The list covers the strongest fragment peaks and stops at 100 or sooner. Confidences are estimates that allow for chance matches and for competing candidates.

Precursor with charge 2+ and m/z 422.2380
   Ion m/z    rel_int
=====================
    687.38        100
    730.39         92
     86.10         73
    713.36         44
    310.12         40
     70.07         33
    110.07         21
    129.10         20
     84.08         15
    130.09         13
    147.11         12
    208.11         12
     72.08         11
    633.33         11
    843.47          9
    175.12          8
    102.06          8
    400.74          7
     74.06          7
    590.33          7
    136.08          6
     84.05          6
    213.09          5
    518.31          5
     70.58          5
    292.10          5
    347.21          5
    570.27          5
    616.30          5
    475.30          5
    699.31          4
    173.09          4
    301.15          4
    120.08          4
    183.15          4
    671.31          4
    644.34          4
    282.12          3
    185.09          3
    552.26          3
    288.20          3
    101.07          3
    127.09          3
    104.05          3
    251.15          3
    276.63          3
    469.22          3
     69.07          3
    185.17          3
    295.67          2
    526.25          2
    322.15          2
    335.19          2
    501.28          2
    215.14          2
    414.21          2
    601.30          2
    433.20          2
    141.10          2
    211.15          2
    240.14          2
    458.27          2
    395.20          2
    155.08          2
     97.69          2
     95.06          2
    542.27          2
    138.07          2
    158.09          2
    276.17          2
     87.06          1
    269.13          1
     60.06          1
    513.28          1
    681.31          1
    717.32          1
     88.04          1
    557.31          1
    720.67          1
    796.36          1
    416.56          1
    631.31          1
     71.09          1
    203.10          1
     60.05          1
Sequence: IPDK(carb)ATR (prob. 90%)
Modified residues: carbamylation on K4 | Elemental formula: C35H62N12O12 | Calculated monoisotopic mass: 842.4610 Da | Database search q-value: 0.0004 | Measured neutral mass: 842.461 Da
Interpreted peaks: 175.12 y_1 +R, 276.17 y_2 +T, 347.21 y_3 +A, 518.31 y_4 +K(carb), 633.33 y_5 +D, 730.39 y_6 +P, 211.15 b_2 +IP, 158.09 y_1-NH3, 501.28 y_4-NH3, 616.30 y_5-NH3, 713.36 y_6-NH3, 240.14 b_4-H2O^2, 183.15 a_2, 843.47 p, 155.08 int AT-H2O, 173.09 int AT, 185.09 int PD-CO, 213.09 int PD, 70.07 imm P, 74.06 imm T, 86.10 imm L/I, 88.04 imm D

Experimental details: organism=Enterobacter cloacae. Sample conditions: strain: ATCC 23355; material: cell lysate; extract: streptavidin enrichment of click-labelled proteins. The protein sample was treated with trypsin for digestion. Instrument: Q Exactive Plus. Fragments with a clear isotope pattern were recalculated as singly charged ions.